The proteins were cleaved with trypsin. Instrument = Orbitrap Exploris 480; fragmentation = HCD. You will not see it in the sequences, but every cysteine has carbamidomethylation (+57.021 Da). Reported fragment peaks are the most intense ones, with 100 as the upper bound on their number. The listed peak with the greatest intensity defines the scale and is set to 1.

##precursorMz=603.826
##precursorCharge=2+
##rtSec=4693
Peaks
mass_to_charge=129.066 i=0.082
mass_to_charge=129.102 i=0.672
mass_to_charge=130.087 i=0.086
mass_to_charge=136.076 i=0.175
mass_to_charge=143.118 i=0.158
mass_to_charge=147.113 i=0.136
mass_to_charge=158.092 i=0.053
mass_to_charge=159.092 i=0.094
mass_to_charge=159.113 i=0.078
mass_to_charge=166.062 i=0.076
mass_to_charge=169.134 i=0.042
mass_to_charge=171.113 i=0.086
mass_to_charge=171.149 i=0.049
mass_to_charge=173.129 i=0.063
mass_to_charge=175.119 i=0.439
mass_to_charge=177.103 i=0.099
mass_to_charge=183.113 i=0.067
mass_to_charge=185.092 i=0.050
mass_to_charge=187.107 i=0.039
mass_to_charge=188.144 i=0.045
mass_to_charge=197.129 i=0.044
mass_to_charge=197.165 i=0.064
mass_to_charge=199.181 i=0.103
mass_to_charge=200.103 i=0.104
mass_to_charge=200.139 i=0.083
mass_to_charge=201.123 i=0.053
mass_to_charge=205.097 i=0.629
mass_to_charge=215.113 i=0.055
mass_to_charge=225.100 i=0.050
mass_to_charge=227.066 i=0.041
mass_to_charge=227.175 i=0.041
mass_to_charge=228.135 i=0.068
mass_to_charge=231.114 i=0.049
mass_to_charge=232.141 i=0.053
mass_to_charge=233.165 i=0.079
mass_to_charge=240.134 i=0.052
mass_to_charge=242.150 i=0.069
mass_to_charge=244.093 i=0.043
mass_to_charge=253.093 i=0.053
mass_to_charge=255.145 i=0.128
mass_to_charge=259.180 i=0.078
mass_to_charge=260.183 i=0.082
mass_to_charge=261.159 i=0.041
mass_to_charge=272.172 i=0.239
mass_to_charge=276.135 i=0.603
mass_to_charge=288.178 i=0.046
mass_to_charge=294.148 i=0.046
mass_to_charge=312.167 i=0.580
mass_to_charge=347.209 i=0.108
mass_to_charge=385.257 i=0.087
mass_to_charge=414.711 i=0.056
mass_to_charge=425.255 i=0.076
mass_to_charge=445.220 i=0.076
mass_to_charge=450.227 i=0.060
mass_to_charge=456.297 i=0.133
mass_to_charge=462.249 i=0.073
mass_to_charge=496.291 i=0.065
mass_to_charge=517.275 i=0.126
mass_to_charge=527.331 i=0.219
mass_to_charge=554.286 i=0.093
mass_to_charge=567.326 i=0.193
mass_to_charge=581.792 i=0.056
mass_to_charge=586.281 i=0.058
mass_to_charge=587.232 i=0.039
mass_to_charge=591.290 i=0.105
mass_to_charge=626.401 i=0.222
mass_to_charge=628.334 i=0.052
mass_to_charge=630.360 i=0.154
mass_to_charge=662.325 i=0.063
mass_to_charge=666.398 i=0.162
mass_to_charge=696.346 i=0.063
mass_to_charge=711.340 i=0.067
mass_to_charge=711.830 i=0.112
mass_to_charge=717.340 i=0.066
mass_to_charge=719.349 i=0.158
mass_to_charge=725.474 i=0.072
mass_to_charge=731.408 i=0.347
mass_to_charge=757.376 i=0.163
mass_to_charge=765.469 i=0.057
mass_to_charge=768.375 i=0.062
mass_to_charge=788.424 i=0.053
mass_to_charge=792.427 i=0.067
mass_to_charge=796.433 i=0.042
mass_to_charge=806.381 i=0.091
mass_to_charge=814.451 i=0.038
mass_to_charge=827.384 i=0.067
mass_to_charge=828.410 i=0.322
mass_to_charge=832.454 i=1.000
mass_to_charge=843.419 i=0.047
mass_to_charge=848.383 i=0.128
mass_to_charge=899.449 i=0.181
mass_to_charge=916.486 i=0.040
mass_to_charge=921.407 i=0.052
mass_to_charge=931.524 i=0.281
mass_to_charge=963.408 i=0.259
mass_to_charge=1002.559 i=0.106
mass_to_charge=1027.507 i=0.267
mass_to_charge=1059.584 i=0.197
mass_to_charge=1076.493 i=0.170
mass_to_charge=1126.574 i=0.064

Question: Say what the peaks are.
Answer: 158.09 [y1-17], 175.12 [y1], 177.10 [a2], 205.10 [b2], 228.14 [int. GAV], 276.14 [b3], 517.28 [y4], 630.36 [y5], 731.41 [y6], 814.45 [y7-18], 832.45 [y7], 931.52 [y8], 1002.56 [y9], 1059.58 [y10]

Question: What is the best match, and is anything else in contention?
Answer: FGAVTTLNIDR (firm, 99%)